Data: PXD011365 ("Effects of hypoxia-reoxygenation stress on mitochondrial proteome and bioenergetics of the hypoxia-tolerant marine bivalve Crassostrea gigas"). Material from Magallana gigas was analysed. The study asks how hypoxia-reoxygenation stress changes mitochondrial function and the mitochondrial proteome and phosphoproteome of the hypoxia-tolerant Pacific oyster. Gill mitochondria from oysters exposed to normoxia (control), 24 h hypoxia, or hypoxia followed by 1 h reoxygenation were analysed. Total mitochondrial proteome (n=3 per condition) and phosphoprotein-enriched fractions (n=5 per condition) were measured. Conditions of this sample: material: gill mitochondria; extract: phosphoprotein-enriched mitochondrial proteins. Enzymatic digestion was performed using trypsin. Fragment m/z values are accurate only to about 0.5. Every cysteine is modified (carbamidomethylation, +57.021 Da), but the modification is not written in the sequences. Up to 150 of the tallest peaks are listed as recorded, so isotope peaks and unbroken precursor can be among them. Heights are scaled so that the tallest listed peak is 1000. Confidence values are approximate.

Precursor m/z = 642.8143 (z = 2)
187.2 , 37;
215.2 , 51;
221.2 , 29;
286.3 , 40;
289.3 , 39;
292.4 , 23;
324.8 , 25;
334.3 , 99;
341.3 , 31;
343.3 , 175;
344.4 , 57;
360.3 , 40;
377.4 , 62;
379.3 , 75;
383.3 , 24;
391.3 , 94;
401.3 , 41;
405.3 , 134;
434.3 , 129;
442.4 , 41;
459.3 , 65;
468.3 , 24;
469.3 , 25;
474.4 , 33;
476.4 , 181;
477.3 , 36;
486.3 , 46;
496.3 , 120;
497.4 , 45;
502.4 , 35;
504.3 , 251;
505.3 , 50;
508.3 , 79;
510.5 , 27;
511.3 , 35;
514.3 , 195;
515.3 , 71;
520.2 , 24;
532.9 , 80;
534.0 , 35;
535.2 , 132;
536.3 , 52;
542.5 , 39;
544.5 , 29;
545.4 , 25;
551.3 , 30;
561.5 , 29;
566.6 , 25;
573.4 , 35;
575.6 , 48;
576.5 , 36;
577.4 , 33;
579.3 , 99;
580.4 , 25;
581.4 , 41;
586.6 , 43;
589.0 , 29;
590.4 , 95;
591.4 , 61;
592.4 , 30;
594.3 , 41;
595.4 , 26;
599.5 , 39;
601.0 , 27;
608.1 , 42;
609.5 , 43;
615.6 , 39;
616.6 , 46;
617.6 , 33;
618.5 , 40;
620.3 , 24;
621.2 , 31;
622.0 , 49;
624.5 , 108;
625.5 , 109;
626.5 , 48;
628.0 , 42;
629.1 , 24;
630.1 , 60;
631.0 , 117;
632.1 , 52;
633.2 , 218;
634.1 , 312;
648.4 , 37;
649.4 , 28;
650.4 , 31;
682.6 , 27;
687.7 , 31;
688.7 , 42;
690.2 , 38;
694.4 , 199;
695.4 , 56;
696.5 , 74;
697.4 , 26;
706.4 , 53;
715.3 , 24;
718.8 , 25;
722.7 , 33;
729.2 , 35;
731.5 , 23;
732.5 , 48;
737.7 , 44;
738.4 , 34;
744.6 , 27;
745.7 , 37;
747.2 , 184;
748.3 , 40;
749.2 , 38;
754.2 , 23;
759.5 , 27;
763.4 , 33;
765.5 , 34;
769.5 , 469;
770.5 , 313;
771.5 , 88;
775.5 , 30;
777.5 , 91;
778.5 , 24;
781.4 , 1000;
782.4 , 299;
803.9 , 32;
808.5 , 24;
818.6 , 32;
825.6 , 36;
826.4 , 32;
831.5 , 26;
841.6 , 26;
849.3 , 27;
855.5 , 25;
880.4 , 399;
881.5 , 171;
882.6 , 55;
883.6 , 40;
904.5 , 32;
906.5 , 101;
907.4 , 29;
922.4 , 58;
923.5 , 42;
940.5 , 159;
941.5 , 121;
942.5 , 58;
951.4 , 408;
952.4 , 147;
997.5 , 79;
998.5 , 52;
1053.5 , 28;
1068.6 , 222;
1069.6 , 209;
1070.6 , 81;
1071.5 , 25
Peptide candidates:
  YGIAVSDAEFGR (0.99)
Modifications: none | Chemical formula: C57H85N15O19 | Calculated monoisotopic mass: 1283.6146 Da | Share of listed intensity explained: 40% | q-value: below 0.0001 | Source protein: Deleted in malignant brain tumors 1 protein (A0A8W8NNA0) | Residues: 2068-2079 | Taxon: Magallana gigas | Neutral mass: 1283.614 Da
Labelled peaks:
  379.3 y3
  508.3 y4
  579.3 y5
  694.4 y6
  781.4 y7
  391.3 y7 2+
  880.4 y8
  951.4 y9
  532.9 y10 2+
  221.2 b2
  334.3 b3
  405.3 b4
  504.3 b5
  706.4 b7
  777.5 b8
  906.5 b9
  1053.5 b10
  215.2 y2-NH3
  486.3 b5-H2O
  573.4 b6-H2O
  476.4 a5 or y9 2+
  634.1 prec-H2O 2+
  505.3 b5 M+1
  580.4 y5 M+1
  695.4 y6 M+1
  778.5 b8 M+1
  782.4 y7 M+1
  881.5 y8 M+1
  907.4 b9 M+1
  952.4 y9 M+1